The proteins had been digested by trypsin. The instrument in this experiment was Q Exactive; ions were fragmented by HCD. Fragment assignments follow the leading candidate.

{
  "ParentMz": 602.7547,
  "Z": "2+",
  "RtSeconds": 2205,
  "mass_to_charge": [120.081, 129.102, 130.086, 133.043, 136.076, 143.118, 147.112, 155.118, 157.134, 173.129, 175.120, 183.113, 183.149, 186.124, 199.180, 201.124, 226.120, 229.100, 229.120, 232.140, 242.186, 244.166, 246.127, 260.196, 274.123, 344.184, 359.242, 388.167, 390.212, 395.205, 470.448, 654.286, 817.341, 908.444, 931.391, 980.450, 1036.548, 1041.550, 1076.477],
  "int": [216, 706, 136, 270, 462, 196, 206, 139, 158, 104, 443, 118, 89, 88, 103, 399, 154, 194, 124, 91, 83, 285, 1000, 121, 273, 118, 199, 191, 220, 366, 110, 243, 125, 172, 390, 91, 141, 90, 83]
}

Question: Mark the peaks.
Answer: 246.127 a2, 136.076 imm Y, 175.120 y1, 931.391 y8, 395.205 y3, 274.123 b2, 133.043 a1, 654.286 y6, 388.167 b3, 817.341 y7

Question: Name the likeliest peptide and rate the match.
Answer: C[+57.0215]LNYGSDGYR (99%)

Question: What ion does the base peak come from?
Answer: The ion observed at m/z 246.127 is a2. It represents the first 2 residues (CL), charge 1+, minus CO.